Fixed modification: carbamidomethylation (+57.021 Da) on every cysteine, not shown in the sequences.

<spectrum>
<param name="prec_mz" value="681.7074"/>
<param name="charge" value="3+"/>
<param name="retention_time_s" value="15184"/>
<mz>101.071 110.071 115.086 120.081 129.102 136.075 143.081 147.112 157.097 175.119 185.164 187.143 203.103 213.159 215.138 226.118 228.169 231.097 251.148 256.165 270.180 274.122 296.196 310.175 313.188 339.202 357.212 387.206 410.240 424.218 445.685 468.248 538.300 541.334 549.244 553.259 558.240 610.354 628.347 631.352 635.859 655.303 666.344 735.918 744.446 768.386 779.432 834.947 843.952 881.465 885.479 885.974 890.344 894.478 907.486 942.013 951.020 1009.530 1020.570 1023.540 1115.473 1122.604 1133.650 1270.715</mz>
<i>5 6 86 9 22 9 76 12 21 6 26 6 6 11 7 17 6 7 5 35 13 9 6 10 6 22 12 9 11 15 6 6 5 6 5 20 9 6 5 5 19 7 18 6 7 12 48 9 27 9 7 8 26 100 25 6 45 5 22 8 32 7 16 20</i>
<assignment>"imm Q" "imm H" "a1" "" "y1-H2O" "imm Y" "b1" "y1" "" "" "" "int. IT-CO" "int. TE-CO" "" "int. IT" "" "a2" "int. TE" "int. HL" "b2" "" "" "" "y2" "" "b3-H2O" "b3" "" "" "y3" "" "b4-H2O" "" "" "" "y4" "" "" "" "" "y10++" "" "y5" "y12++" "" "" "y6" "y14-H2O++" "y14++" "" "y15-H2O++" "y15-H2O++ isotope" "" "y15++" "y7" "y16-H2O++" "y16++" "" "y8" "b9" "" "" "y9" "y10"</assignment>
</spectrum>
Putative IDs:
1. [Carbamyl]-VITESTVHLIQLLENYK, very strong
Mods: carbamylation on the N-terminus
Formula: C92H151N23O29
Precursor error: -2.2 ppm

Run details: Source organism: Homo sapiens. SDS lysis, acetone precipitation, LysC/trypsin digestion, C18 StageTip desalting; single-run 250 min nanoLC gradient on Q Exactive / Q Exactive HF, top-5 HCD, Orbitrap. Sample conditions: material: cell line; strain: 59M. Proteins were subjected to digestion with trypsin. Fragmentation technique: HCD.